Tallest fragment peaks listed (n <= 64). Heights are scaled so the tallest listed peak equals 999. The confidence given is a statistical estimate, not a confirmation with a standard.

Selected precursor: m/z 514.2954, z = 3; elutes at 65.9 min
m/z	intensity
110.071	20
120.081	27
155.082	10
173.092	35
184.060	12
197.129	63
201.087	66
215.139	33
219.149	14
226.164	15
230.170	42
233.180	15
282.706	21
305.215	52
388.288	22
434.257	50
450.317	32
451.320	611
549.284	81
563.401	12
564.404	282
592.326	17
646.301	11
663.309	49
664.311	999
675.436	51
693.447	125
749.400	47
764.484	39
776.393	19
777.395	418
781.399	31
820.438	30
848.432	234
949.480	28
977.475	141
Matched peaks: y1 = 451.320, y1++ = 226.164, y2 = 564.404, y2++ = 282.706, y3 = 693.447, y4 = 764.484, b1 = 434.257, b2 = 549.284, b3 = 664.311, b4 = 777.395, b5 = 848.432, b6 = 977.475, y3-H2O = 675.436, b3-H2O = 646.301, a4 = 749.400, a5 = 820.438, a6 = 949.480, AE-CO internal = 173.092, AE internal = 201.087, whole tag = 305.215
Assignment: (tmtpro)-EDDLAELK(tmtpro) [confident, 99%]
Molecular formula: C55[13C]14H115N11[15N]4O23; Calculated mass: 1539.8641 Da; Precursor error: +0.2 ppm; Explained intensity: 89%; Backbone bonds with an ion: 7 of 7; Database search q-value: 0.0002; Protein match: Rap1 GTPase-GDP dissociation stimulator 1 (Rap1gds1, A0A0G2K1D2); Precursor neutral mass: 1539.864 Da; Order taken from the database: none

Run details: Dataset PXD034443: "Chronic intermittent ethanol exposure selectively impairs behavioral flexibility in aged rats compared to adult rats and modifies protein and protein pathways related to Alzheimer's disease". The sample originates from Rattus norvegicus. The sample: material: hippocampus; time: young adult (8 weeks old at start); tmt mix: ethanol gavage and water gavage rats; fraction: 12. Peptides were produced with trypsin as the protease. Tandem mass spectra were obtained on Q Exactive HF.